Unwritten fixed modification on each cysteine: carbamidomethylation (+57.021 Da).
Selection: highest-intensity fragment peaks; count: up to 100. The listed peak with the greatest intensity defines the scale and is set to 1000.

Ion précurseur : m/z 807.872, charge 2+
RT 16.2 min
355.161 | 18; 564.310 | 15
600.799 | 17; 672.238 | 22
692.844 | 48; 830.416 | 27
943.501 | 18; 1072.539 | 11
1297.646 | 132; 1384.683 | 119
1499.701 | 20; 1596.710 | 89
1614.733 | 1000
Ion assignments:
1614.733 → precursor
1297.646 → y10
1384.683 → y11
692.844 → y11²⁺
830.416 → y6
672.238 → b6
1499.701 → y12
943.501 → y7
355.161 → int(PQE)
600.799 → y9²⁺
564.310 → y4
1072.539 → y8
Candidates, best first: {"DDSPQEIHEFLER": "99%"}
Elemental formula: C69H103N19O26 | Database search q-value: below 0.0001 | Protein's organism: Saccharomyces cerevisiae

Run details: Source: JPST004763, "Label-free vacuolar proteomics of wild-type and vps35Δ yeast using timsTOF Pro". The sample was prepared from Saccharomyces cerevisiae. Isolated vacuoles digested with the iST kit; label-free DDA-PASEF on a timsTOF Pro; searched against UniProt yeast with PEAKS Studio X at 1% FDR. Sample details: strain: BY4741; material: isolated vacuoles; genotype: vps35 deletion; time: stationary phase. Digestion protease: trypsin. Note that the instrument was timsTOF Pro.